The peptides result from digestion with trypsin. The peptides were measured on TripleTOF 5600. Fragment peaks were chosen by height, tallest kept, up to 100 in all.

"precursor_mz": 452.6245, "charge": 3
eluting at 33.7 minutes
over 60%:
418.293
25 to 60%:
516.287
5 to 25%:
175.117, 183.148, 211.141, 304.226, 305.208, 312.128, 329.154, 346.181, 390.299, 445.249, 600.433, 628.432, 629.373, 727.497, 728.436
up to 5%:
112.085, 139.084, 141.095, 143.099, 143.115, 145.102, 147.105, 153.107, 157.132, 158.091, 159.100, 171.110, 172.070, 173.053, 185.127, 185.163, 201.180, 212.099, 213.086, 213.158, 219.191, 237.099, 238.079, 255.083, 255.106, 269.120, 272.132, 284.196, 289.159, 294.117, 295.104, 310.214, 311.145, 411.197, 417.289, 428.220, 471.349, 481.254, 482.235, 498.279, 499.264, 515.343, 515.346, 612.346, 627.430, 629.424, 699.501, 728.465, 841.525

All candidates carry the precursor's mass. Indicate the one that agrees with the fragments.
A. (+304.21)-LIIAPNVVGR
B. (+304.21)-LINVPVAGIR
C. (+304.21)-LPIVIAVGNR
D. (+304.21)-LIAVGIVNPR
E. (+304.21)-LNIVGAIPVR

(+304.21)-LPIVIAVGNR, candidate C. Matched b and y ion counts: 2 for A, 2 for B, 12 for C, 2 for D and 2 for E.

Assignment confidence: 99%
Annotated peaks: 112.085 (imm. R-NH3), 157.132 (int IA-CO), 158.091 (y1-NH3), 171.110 (int AV), 172.070 (int GN), 175.117 (y1), 183.148 (int PI-CO), 185.127 (int IA), 185.163 (int IV-CO), 211.141 (int PI), 213.158 (int IV), 272.132 (y2-NH3), 284.196 (int VIA), 289.159 (y2), 305.208 (cleaved tag), 329.154 (y3-NH3), 346.181 (y3), 390.299 (a1), 418.293 (b1), 428.220 (y4-NH3), 445.249 (y4), 499.264 (y5-NH3), 515.346 (b2), 516.287 (y5), 600.433 (a3), 612.346 (y6-NH3), 628.432 (b3), 629.373 (y6), 699.501 (a4), 727.497 (b4), 728.436 (y7), 841.525 (y8)